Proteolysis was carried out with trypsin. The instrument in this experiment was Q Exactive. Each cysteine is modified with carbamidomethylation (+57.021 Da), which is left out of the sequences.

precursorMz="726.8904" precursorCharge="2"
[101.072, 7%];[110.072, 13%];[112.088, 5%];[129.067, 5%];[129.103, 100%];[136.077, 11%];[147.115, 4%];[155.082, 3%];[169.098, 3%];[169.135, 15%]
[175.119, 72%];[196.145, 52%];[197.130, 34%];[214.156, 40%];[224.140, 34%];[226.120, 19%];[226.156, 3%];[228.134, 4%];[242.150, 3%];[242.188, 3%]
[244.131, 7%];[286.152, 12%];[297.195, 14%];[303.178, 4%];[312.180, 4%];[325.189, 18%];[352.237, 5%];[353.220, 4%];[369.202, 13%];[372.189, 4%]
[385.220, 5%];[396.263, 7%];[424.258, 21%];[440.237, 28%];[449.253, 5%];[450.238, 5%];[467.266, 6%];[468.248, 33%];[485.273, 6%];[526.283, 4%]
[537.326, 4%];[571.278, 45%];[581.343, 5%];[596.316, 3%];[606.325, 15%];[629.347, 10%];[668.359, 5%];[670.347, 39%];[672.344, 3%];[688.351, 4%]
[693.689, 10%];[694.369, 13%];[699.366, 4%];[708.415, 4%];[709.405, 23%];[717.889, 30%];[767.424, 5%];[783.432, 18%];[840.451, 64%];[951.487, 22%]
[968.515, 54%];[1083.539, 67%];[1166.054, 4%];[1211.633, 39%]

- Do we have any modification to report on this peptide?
  Nope.

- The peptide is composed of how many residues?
  Number of residues: 13.

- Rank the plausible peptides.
  - QLKDQGLVMAGHR (0.99)

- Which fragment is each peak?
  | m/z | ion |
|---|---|
| 175.119 | y(1) |
| 312.180 | y(2) |
| 369.202 | y(3) |
| 440.237 | y(4) |
| 571.278 | y(5) |
| 840.451 | y(8) |
| 968.515 | y(9) |
| 1083.539 | y(10) |
| 1211.633 | y(11) |
| 606.325 | y(11)^2 |
| 242.150 | b(2) |
| 485.273 | b(4) |
| 670.347 | b(6) |
| 783.432 | b(7) |
| 951.487 | y(9)-NH3 |
| 224.140 | b(2)-H2O |
| 352.237 | b(3)-H2O |
| 353.220 | b(3)-NH3 |
| 467.266 | b(4)-H2O |
| 468.248 | b(4)-NH3 |
| 101.072 | a(1) |
| 214.156 | a(2) |
| 717.889 | p-H2O^2 |
| 129.067 | internal AG |
| 242.188 | internal LK |
| 244.131 | internal KD |
| 372.189 | internal KDQ |
| 110.072 | imm(H) |
| 112.088 | imm(R-NH3) |

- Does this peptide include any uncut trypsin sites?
  Count: 1. Location: after K3.